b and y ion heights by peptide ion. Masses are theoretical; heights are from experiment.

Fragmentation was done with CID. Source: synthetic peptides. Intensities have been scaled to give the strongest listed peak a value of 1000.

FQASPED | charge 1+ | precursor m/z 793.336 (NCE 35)
263.087 [10] "y2"
276.134 [110] "b2"
347.171 [60] "b3"
360.140 [1000] "y3"
434.203 [370] "b4"
447.172 [230] "y4"
518.209 [170] "y5"
531.256 [40] "b5"
646.268 [10] "y6"
660.299 [240] "b6"

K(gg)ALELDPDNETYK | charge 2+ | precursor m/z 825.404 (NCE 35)
310.176 [40] "y2"
314.182 [100] "b2"
411.224 [50] "y3"
427.266 [200] "b3"
540.266 [20] "y4"
556.309 [180] "b4"
612.275 [10] "y10²⁺"
654.309 [150] "y5"
669.393 [310] "b5"
670.820 [70] "b11²⁺"
752.352 [40] "b12²⁺"
769.336 [40] "y6"
784.420 [620] "b6"
866.389 [1000] "y7"
981.416 [370] "y8"
996.500 [70] "b8"
1094.500 [300] "y9"
1110.543 [10] "b9"
1223.543 [320] "y10"
1239.585 [40] "b10"
1336.627 [290] "y11"
1340.633 [30] "b11"
1407.664 [30] "y12"
1503.696 [30] "b12"

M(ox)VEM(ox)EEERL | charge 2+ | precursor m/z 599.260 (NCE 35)
247.111 [140] "b2"
288.203 [120] "y2"
376.154 [160] "b3"
411.687 [40] "y6²⁺"
417.246 [150] "y3"
476.208 [70] "y7²⁺"
523.189 [70] "b4"
525.742 [80] "y8²⁺"
533.713 [1000] "b8²⁺"
546.288 [190] "y4"
652.232 [70] "b5"
675.331 [160] "y5"
781.274 [100] "b6"
822.366 [290] "y6"
910.317 [100] "b7"
951.409 [600] "y7"
1050.477 [40] "y8"
1066.418 [30] "b8"

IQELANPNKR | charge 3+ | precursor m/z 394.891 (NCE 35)
242.150 [180] "b2"
257.658 [20] "y4²⁺"
314.680 [10] "y5²⁺"
350.198 [30] "y6²⁺"
371.193 [30] "b3"
406.741 [80] "y7²⁺"
471.262 [1000] "y8²⁺"
484.277 [10] "b4"
514.310 [20] "y4"
535.291 [320] "y9²⁺"

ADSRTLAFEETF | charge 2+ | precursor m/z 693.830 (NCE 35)
267.134 [220] "y2"
358.190 [10] "b7²⁺"
396.177 [120] "y3"
430.204 [50] "b4"
496.246 [70] "b9²⁺"
525.219 [320] "y4"
531.252 [90] "b5"
557.282 [40] "y9²⁺"
560.767 [250] "b10²⁺"
600.798 [260] "y10²⁺"
611.291 [1000] "b11²⁺"
644.336 [440] "b6"
658.312 [80] "y11²⁺"
672.288 [610] "y5"
715.373 [590] "b7"
743.325 [150] "y6"
856.409 [60] "y7"
862.442 [990] "b8"
957.456 [40] "y8"
991.484 [470] "b9"
1120.527 [500] "b10"
1200.589 [20] "y10"
1221.575 [100] "b11"

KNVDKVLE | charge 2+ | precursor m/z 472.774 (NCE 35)
148.060 [140] "y1"
243.145 [70] "b2"
261.145 [380] "y2"
302.171 [70] "y5²⁺"
342.214 [140] "b3"
360.213 [40] "y3"
399.248 [680] "b7²⁺"
408.727 [110] "y7²⁺"
457.241 [230] "b4"
488.308 [140] "y4"
585.336 [230] "b5"
603.335 [250] "y5"
684.404 [370] "b6"
702.403 [320] "y6"
797.488 [220] "b7"
816.446 [1000] "y7"

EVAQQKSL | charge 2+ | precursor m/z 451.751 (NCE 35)
132.102 [146] "y1"
219.134 [439] "y2"
229.118 [244] "b2"
300.155 [73] "b3"
302.177 [244] "y5²⁺"
337.695 [585] "y6²⁺"
342.687 [24] "b6²⁺"
347.229 [756] "y3"
386.203 [390] "b7²⁺"
387.229 [73] "y7²⁺"
428.214 [195] "b4"
475.287 [1000] "y4"
556.273 [73] "b5"
603.346 [317] "y5"
674.383 [708] "y6"
684.367 [219] "b6"
771.400 [244] "b7"